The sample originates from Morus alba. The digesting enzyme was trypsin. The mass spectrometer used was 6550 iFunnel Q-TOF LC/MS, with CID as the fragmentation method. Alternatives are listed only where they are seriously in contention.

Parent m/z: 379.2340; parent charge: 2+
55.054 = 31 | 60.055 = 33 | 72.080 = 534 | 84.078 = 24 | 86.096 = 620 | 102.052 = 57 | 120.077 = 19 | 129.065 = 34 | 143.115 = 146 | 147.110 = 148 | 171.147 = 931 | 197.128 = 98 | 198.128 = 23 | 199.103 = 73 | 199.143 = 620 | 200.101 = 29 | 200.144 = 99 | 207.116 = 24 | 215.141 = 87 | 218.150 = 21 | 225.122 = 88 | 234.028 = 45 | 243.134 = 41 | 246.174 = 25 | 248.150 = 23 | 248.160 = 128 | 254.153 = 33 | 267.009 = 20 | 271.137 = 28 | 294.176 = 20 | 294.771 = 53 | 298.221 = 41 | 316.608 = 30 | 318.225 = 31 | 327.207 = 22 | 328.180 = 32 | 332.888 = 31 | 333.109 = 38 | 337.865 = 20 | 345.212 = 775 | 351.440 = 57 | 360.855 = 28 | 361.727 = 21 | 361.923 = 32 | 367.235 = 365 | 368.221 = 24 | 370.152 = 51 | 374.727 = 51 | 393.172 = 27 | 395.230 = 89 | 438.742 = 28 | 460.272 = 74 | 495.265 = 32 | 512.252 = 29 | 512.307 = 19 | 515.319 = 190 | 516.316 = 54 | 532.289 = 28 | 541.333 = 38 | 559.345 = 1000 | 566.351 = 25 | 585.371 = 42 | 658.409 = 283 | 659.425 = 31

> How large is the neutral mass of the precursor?
Multiplying (m/z − 1.00728) by 2 gives a neutral mass of 756.453 Da.

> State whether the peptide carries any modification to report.
Yes, the peptide has carbamylation on K4.

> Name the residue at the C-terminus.
Lysine, written K.

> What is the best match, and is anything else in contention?
AGLK(+43.01)PTK
Certainty: 90%

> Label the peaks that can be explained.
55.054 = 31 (?) | 60.055 = 33 (?) | 72.080 = 534 (?) | 84.078 = 24 (?) | 86.096 = 620 (imm(L/I)) | 102.052 = 57 (?) | 120.077 = 19 (?) | 129.065 = 34 (b2) | 143.115 = 146 (?) | 147.110 = 148 (y1) | 171.147 = 931 (?) | 197.128 = 98 (?) | 198.128 = 23 (?) | 199.103 = 73 (?) | 199.143 = 620 (?) | 200.101 = 29 (?) | 200.144 = 99 (?) | 207.116 = 24 (?) | 215.141 = 87 (?) | 218.150 = 21 (?) | 225.122 = 88 (?) | 234.028 = 45 (?) | 243.134 = 41 (?) | 246.174 = 25 (?) | 248.150 = 23 (?) | 248.160 = 128 (y2) | 254.153 = 33 (?) | 267.009 = 20 (?) | 271.137 = 28 (?) | 294.176 = 20 (?) | 294.771 = 53 (?) | 298.221 = 41 (?) | 316.608 = 30 (?) | 318.225 = 31 (?) | 327.207 = 22 (y3-18) | 328.180 = 32 (?) | 332.888 = 31 (?) | 333.109 = 38 (?) | 337.865 = 20 (?) | 345.212 = 775 (y3) | 351.440 = 57 (?) | 360.855 = 28 (?) | 361.727 = 21 (?) | 361.923 = 32 (?) | 367.235 = 365 (?) | 368.221 = 24 (?) | 370.152 = 51 (?) | 374.727 = 51 (?) | 393.172 = 27 (?) | 395.230 = 89 (?) | 438.742 = 28 (?) | 460.272 = 74 (?) | 495.265 = 32 (?) | 512.252 = 29 (?) | 512.307 = 19 (?) | 515.319 = 190 (?) | 516.316 = 54 (y4) | 532.289 = 28 (?) | 541.333 = 38 (?) | 559.345 = 1000 (?) | 566.351 = 25 (?) | 585.371 = 42 (?) | 658.409 = 283 (?) | 659.425 = 31 (?)

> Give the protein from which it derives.
Protease Do-like 1 (L484_020508, W9SPU6, Morus notabilis), residues 387 to 393.

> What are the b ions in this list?
b2.

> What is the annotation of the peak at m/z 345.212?
mz=345.212; ion=y3; description=the last 3 residues (PTK), charge 1+